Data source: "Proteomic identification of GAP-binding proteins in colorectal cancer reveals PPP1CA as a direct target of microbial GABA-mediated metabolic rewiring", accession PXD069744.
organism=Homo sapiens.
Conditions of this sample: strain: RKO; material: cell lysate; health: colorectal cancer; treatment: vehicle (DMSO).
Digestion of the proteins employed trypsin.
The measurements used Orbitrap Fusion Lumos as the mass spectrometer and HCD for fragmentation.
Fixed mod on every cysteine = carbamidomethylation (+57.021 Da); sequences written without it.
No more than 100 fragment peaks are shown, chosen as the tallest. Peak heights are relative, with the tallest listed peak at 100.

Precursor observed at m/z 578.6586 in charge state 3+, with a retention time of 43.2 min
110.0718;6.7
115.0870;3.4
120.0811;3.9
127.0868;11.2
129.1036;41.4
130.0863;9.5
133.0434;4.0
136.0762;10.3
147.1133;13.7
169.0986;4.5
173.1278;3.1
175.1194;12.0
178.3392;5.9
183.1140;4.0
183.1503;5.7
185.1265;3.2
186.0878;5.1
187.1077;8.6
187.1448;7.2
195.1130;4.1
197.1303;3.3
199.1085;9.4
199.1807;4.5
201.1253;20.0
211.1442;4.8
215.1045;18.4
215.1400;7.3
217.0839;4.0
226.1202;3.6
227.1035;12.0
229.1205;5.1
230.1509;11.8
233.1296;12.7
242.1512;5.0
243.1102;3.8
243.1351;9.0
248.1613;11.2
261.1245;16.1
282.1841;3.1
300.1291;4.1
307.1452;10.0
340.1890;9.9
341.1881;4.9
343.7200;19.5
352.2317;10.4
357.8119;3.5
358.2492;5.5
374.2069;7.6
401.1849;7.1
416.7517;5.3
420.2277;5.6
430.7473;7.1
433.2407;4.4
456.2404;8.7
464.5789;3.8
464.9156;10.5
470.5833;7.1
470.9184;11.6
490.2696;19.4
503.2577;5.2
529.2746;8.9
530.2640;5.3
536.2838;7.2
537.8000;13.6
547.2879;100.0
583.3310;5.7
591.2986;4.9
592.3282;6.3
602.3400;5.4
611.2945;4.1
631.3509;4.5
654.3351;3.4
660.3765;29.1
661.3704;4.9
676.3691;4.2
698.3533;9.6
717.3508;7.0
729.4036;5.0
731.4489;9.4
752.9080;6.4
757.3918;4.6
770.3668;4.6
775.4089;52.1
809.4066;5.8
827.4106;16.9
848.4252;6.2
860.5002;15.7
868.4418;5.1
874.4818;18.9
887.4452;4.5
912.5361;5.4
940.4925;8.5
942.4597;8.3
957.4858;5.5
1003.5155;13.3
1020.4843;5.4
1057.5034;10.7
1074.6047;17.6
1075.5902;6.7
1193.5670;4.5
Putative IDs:
  KTKPYIQ[Deamidated]VDIGGGQTK, probability 99%
Mass error: +10.4 ppm | Matched intensity: 46% | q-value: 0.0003 | Protein: Endoplasmic reticulum chaperone BiP (HSPA5, P11021) | Organism: Homo sapiens | Measured neutral mass: 1732.954 Da | Stretches of unproven order: K1-T2, P4-I6, G13-Q14
Explained peaks: [(129.10, "y1-H2O"), (130.09, "y1-NH3"), (136.08, "imm Y"), (147.11, "y1"), (230.15, "b2"), (243.11, "int(GGQ)"), (248.16, "y2"), (358.25, "b3"), (430.75, "b7(2+)"), (433.24, "y4"), (490.27, "y5"), (503.26, "int(PYIQ[Deamidated])"), (529.27, "y6-H2O"), (530.26, "y6-NH3"), (537.80, "b9(2+)"), (547.29, "y6"), (660.38, "y7"), (717.35, "int(PYIQ[Deamidated]VD)"), (731.45, "b6"), (752.91, "y14(2+)"), (757.39, "y8-H2O"), (775.41, "y8"), (860.50, "b7"), (874.48, "y9"), (1003.52, "y10"), (1074.60, "b9")]